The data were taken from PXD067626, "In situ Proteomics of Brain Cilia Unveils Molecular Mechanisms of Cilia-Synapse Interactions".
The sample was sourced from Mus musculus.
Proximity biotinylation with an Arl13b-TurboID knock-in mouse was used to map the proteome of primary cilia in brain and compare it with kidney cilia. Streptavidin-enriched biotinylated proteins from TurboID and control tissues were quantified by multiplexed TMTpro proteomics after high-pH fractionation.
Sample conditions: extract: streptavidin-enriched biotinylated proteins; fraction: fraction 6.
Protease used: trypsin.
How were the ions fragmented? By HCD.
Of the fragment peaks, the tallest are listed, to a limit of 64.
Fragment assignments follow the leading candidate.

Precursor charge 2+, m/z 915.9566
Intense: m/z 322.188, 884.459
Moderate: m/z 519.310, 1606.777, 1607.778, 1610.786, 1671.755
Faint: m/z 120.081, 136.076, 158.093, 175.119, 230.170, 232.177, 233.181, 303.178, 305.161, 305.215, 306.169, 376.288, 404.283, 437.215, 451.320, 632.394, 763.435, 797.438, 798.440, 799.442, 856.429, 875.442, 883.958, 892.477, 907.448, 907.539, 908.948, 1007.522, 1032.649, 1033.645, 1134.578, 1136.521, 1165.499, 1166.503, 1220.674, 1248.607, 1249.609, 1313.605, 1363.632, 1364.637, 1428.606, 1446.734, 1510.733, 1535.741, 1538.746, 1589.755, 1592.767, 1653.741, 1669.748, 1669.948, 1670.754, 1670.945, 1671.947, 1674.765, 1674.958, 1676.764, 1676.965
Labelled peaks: immonium F = 120.081, y1-NH3+ = 158.093, y1+ = 175.119, y2-NH3+ = 305.161, cleaved tag = 305.215, y2+ = 322.188, a1+ = 376.288, b1+ = 404.283, y3+ = 437.215, b2+ = 519.310, b3+ = 632.394, b4+ = 763.435, y7-CH4SO+ = 875.442, p-CH4SO++ = 883.958, b5+ = 892.477, p-NH3++ = 907.448, b7+ = 1134.578, y10-CH4SO+ = 1248.607, y11-CH4SO+ = 1363.632
Call: (+304.21)-VDIMENQIM(+15.99)DFR (99%)
Formula: C72[13C]7H128N18[15N]2O25S2
Calculated monoisotopic mass: 1829.8976 Da
Error: +0.5 ppm
Explained intensity: 26%
Bonds covered: 9 of 11
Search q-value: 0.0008
Organism: Mus musculus